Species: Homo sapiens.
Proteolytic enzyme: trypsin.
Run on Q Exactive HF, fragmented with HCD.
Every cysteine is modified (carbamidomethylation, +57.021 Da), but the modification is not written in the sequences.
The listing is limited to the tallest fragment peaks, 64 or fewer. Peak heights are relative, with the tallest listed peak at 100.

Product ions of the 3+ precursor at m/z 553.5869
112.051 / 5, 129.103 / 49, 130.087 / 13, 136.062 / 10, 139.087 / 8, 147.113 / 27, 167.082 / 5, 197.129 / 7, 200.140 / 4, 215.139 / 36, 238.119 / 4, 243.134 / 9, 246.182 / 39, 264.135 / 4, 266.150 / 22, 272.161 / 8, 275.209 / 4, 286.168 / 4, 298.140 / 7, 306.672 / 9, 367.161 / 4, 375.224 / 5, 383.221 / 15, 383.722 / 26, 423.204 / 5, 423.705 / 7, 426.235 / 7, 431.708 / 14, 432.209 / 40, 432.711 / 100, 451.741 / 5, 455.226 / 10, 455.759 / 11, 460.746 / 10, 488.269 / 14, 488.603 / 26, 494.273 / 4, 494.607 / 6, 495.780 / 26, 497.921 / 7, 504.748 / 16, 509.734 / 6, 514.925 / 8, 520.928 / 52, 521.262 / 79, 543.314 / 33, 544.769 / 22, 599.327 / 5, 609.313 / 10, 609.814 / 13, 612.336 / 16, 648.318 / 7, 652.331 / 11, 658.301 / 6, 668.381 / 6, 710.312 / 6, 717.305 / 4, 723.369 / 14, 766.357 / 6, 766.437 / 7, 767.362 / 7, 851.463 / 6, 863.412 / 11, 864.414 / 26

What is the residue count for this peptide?
14 residues long.

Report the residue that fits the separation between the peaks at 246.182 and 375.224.
Gap: 129.042 | Match: glutamate (E) | Residue mass: 129.043

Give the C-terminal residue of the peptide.
K, lysine.

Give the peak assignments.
{"y1 +K": 147.11, "y2 +V": 246.18, "y3 +E": 375.22, "y5 +PA": 543.31, "y5++": 272.16, "y6 +S[+79.9663]": 710.31, "y8++ +AK": 455.23, "y11++ +KEE": 648.32, "y13+++ +PV": 497.92, "y1-H2O": 129.10, "y1-NH3": 130.09, "y6-H3PO4": 612.34, "y6-H3PO4++": 306.67, "y11-H3PO4++": 599.33, "b2-H3PO4": 167.08, "b3-H3PO4": 266.15, "b6-H3PO4": 652.33, "b7-H3PO4": 723.37, "b8-H3PO4": 851.46, "b8-H3PO4++": 426.24, "b9-H3PO4++": 509.73, "b12-H3PO4++": 658.30, "p-H3PO4+++": 520.93, "PAE internal": 298.14, "p-H3PO4+++ isotope": 521.26}

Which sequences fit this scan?
S[+79.9663]PVKEEAKS[+79.9663]PAEVK, probability 99%